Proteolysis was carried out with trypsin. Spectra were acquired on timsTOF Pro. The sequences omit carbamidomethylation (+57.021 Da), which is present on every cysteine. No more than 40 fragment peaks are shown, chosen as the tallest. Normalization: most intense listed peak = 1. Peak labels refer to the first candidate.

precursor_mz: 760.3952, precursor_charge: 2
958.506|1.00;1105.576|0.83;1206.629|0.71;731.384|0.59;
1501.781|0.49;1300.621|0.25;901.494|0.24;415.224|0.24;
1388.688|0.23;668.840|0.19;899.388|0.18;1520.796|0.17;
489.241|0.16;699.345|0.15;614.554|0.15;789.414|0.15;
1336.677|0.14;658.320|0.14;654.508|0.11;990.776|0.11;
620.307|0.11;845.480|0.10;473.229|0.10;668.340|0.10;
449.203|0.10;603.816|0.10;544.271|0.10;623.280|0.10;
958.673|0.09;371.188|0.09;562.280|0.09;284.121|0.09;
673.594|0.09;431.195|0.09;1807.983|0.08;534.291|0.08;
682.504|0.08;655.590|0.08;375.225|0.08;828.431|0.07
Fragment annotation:
y3 +DIK	375.23
y6 +NLE	731.38
y8 +GI	901.49
y9 +G	958.51
y10 +F	1105.58
y11 +T	1206.63
y11²⁺	603.82
y12²⁺ +E	668.34
b4	415.22
b5 +F	562.28
b8 +GGI	789.41
y13-H2O	1388.69
b5-H2O	544.27
b7-H2O	658.32
a5	534.29
int AETF	449.20
Assignment: IAETFGGINLEDIK
Match confidence: 0.99
Runners-up: none close
Modified residues: none
Theoretical neutral mass: 1518.7930 Da
Share of listed intensity explained: 59%
Bonds covered: 7 of 13
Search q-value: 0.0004
Measured neutral mass: 1518.776 Da
Order not fixed by the main ion series: I1-A2, G7-I8, N9-E11, D12-K14